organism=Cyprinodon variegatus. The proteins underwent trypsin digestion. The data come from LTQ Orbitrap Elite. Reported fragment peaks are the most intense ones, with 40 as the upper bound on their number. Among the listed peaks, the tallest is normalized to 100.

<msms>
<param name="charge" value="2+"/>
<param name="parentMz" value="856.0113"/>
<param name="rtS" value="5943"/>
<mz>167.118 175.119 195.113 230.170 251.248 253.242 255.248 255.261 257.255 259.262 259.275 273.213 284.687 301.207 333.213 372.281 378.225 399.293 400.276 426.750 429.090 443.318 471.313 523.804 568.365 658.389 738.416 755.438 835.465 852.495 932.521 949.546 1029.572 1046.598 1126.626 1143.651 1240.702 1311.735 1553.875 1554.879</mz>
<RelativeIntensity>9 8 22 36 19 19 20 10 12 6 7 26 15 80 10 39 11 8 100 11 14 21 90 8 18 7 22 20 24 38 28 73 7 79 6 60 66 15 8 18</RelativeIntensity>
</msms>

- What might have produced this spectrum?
  [+229.1629]-AVAPPPPPPPSSVIR (99%)

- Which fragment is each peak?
  167.118: int PP-CO
175.119: y1
195.113: int PP
230.170: tag ion
273.213: a1
301.207: b1
372.281: a2
378.225: y7++
400.276: b2
426.750: y8++
443.318: a3
471.313: b3
523.804: y10++
568.365: b4
658.389: y6
738.416: y7-NH3
755.438: y7
835.465: y8-NH3
852.495: y8
932.521: y9-NH3
949.546: y9
1029.572: y10-NH3
1046.598: y10
1126.626: y11-NH3
1143.651: y11
1240.702: y12
1311.735: y13

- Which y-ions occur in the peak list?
  y1, y6, y7, y8, y9, y10, y11, y12 and y13.

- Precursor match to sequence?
  Using the theoretical m/z of 856.0088, one obtains an error of +2.9 ppm.

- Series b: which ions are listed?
  b1, b2, b3 and b4.